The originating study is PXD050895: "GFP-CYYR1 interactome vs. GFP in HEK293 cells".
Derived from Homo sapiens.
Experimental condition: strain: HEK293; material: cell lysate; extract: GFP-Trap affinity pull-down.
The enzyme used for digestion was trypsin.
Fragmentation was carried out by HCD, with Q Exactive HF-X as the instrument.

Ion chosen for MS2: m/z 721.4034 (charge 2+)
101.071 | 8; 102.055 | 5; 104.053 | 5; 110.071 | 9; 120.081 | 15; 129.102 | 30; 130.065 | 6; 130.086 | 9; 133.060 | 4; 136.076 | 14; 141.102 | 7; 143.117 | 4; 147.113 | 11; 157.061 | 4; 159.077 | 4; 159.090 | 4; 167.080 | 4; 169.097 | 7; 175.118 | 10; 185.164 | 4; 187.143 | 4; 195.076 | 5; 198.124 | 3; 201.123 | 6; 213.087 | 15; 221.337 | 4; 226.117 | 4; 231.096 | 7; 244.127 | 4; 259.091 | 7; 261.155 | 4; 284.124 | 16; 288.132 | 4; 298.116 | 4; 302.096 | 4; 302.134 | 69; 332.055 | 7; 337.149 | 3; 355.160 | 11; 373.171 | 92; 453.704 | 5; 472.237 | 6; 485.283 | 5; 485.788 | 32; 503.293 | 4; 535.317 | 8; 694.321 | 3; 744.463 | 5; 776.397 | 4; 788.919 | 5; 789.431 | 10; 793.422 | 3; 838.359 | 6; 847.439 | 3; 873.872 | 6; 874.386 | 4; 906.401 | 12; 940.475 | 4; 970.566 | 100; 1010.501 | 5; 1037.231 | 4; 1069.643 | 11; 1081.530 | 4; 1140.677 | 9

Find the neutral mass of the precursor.
Mass (neutral) 1440.792 Da, computed as (m/z − 1.00728) × 2.

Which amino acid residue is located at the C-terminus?
Arginine, symbol R.

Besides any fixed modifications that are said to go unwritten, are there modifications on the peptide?
The answer is yes: acetylation on the N-terminus.

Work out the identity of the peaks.
- imm(Q), 101.07
- a1, 102.06
- y1, 175.12
- int. IS, 201.12
- b2-H2O, 213.09
- int. TAA-H2O, 226.12
- b2, 231.10
- int. TAA, 244.13
- b3-H2O, 284.12
- b3, 302.13
- b4-H2O, 355.16
- b4, 373.17
- b5, 472.24
- y4-H2O, 485.28
- y8²⁺, 485.79
- y4, 503.29
- y9²⁺, 535.32
- y6, 744.46
- b8-H2O, 793.42
- y8, 970.57
- y9, 1069.64
- y10, 1140.68

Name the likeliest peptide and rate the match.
{"[Acetyl]-STAAVPELKQISR": "firm"}

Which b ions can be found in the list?
b2, b3, b4 and b5.

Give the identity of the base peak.
Peak m/z 970.566 -> y8: the last 8 residues (PELKQISR), charge 1+.

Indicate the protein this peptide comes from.
Tudor-interacting repair regulator protein (NUDT16L1, Q9BRJ7), residues 2 to 14.